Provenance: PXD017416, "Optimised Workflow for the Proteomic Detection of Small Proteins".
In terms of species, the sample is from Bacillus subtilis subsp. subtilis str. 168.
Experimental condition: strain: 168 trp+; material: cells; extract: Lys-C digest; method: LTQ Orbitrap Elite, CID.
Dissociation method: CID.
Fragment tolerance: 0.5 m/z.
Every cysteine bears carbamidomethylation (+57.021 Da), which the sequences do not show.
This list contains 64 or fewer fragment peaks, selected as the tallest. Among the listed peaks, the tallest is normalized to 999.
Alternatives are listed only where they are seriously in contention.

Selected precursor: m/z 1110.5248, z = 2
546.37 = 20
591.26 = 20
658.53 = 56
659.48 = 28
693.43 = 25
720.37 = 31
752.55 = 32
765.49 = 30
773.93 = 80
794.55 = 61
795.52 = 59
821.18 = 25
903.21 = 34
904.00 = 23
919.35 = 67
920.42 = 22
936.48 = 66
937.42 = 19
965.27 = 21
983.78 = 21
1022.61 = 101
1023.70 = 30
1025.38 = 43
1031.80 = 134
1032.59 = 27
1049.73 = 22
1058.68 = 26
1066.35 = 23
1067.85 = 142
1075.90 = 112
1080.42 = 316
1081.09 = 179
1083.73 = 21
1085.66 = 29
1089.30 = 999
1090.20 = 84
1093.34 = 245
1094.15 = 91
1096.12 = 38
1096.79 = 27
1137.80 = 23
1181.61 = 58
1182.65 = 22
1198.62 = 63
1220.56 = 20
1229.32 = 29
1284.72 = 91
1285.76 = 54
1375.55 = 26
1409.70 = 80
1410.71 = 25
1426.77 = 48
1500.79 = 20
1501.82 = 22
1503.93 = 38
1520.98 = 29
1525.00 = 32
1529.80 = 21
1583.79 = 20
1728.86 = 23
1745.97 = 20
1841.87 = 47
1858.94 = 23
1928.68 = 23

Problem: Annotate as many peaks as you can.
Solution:
- 546.37: y(5)
- 693.43: y(6) +F
- 794.55: y(7) +T
- 1022.61: y(9) +LD
- 1137.80: y(10) +D
- 1284.72: y(11) +F
- 1500.79: y(13) +TD
- 1031.80: y(17) 2+
- 720.37: b(5)
- 936.48: b(7) +TD
- 1198.62: b(9) +FD
- 1426.77: b(11) +LD
- 1745.97: b(14) +TFA
- 1858.94: b(15) +L
- 919.35: b(7)-NH3
- 1181.61: b(9)-NH3
- 1409.70: b(11)-NH3
- 1728.86: b(14)-NH3
- 1841.87: b(15)-NH3
- 920.42: b(7)-NH3 M+1
- 937.42: b(7) M+1
- 1023.70: y(9) M+1
- 1182.65: b(9)-NH3 M+1
- 1285.76: y(11) M+1
- 1410.71: b(11)-NH3 M+1
- 1501.82: y(13) M+1

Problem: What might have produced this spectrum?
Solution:
  (carb)-DRYLETDFDLDTFALSQK [0.85]

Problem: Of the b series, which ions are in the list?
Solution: b5, b7, b9, b11, b14 and b15.

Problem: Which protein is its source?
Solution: Uncharacterized membrane protein YvbJ (yvbJ, O32247), residues 379 to 396.

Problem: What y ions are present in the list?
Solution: y5, y6, y7, y9, y10, y11, y13 and y17.